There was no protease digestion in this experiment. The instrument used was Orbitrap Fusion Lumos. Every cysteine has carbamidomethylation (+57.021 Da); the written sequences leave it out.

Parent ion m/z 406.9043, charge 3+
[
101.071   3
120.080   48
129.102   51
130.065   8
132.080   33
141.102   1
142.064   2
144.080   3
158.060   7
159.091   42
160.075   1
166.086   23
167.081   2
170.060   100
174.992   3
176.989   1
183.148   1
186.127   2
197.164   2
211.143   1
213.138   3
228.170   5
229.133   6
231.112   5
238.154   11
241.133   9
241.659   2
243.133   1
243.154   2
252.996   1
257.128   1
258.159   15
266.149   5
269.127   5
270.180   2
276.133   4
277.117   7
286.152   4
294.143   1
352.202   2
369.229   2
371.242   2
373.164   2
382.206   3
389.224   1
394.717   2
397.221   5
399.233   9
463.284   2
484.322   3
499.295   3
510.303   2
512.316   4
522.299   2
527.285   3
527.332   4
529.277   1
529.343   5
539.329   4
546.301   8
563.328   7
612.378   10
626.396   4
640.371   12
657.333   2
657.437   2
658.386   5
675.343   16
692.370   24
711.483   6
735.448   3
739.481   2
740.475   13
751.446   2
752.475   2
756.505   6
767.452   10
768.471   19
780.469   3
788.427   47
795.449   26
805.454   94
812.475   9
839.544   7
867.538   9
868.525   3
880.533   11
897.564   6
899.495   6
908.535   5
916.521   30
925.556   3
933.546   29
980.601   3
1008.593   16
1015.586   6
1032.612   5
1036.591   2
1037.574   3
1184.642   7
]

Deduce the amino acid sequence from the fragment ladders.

Neutral precursor mass: 1217.691 Da, from m/z 406.9043 at charge 3+.

y ladder (C-terminus first), start = water + proton (19.018):
y1 166.086: +147.068 = F
y2 294.143: +128.057 = Q
y4 563.328: +269.185 = possibly L/I + R
y5 692.370: +129.042 = E
y6 805.454: +113.084 = L/I
y7 933.546: +128.092 = K
y8 1032.612: +99.066 = V
What is left from the last y ion to MH+: 186.09 = W

Stepping through the b ions from the N-terminus, beginning from a proton (1.007):
b2 286.152: +285.145 = possibly E + R, or V + W
b4 527.332: +241.180 = possibly K + L/I
b6 812.475: +285.143 = possibly E + R, or V + W
b7 925.556: +113.081 = L/I
Going from the last b ion to the whole peptide (MH+ minus water): 275.13 = possibly F + Q, or K + M(+15.99)

b 812.475 plus y 563.328 differs from the neutral mass plus two protons by 156.10 = R

Match: WVKLERIQF, calculated mass 1217.692 Da. The mass differences alone cannot distinguish L from I.

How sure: firm
Peak annotations: 166.086: y1, 294.143: y2, 563.328: y4, 692.370: y5, 805.454: y6, 933.546: y7, 1032.612: y8, 286.152: b2, 527.332: b4, 812.475: b6, 925.556: b7, 463.284: b7(2+), 276.133: y2-H2O, 277.117: y2-NH3, 546.301: y4-NH3, 675.343: y5-NH3, 788.427: y6-NH3, 394.717: y6-NH3(2+), 916.521: y7-NH3, 1015.586: y8-NH3, 397.221: b3-NH3, 510.303: b4-NH3, 795.449: b6-NH3, 908.535: b7-NH3, 1036.591: b8-NH3, 258.159: a2, 897.564: a7, 228.170: int. VK, 243.133: int. LE, 399.233: int. LER, 512.316: int. LERI, 101.071: imm. Q, 120.080: imm. F, 159.091: imm. W